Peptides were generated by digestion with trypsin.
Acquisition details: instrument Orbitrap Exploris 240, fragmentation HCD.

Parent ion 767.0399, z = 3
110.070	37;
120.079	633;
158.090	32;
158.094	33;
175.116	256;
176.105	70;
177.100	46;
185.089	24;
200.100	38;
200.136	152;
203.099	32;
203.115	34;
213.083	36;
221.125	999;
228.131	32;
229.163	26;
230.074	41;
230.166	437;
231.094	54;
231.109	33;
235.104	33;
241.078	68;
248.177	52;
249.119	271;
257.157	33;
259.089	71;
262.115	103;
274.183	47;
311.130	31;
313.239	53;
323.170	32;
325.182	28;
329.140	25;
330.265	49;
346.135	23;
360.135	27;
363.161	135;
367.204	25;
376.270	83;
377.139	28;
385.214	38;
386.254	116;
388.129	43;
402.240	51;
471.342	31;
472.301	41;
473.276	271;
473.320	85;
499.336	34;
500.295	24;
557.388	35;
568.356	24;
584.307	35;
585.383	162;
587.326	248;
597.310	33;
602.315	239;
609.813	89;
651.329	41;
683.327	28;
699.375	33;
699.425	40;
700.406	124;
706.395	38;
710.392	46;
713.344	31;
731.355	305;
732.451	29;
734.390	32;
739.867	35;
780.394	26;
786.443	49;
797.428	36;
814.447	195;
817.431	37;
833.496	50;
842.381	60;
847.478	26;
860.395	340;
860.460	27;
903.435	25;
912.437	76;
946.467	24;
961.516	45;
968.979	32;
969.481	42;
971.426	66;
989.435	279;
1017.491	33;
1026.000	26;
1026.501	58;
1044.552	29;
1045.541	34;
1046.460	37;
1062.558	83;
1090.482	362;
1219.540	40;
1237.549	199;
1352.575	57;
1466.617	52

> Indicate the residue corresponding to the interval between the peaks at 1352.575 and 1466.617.
It works out to 114.042, which fits asparagine (N) (residue mass 114.043).

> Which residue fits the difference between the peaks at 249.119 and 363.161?
The difference is 114.042, which corresponds to asparagine (N), residue mass 114.043.

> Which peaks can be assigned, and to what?
221.13 a2+; 120.08 Imm-F; 230.17 cleaved tag; 1090.48 y9+; 860.40 y7+; 731.36 y6+; 989.44 y8+; 249.12 b2+; 473.28 y4+; 175.12 y1+; 587.33 internal-K[TMT6plex]ND; 602.32 y5+; 1237.55 y10+; 585.38 internal-NIK[TMT6plex]; 200.14 internal-NI-CO; 363.16 b3+; 700.41 internal-IK[TMT6plex]ND; 262.12 internal-FN; 1062.56 b7+; 912.44 y13++; 259.09 internal-EE; 241.08 internal-EE-H2O; 971.43 y8-H2O+; 842.38 y7-H2O+; 1026.50 y15++ isotope; 1352.58 y11+; 231.09 internal-TE; 1466.62 y12+; 402.24 y3+; 833.50 b5+; 274.18 y2+; 388.13 internal-EEE; 969.48 y14++ isotope; 472.30 internal-K[TMT6plex]N; 230.07 internal-ND; 1219.54 y10-H2O+; 699.43 internal-NIK[TMT6plex]N; 200.10 internal-AQ; 385.21 y3-NH3+; 213.08 internal-TE-H2O; 584.31 y5-H2O+; 1045.54 b7-NH3+; 1017.49 y15-NH3++; 257.16 y2-NH3+; 231.11 b2-H2O+; 228.13 internal-NI; 203.10 internal-TE-CO; 968.98 y14++; 158.09 y1-NH3+; 734.39 internal-K[TMT6plex]NDF; 471.34 internal-IK[TMT6plex]; 713.34 y6-H2O+; 311.13 internal-EAQ-H2O; 732.45 internal-FNIK[TMT6plex]; 1044.55 b7-H2O+; 377.14 internal-NDF; 360.14 internal-TEE; 1026.00 y15++; 903.44 y13-H2O++; 329.14 internal-EAQ; 346.14 b3-NH3+

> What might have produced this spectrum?
TFNIK[TMT6plex]NDFTEEEEAQVR
Match confidence: firm, 99%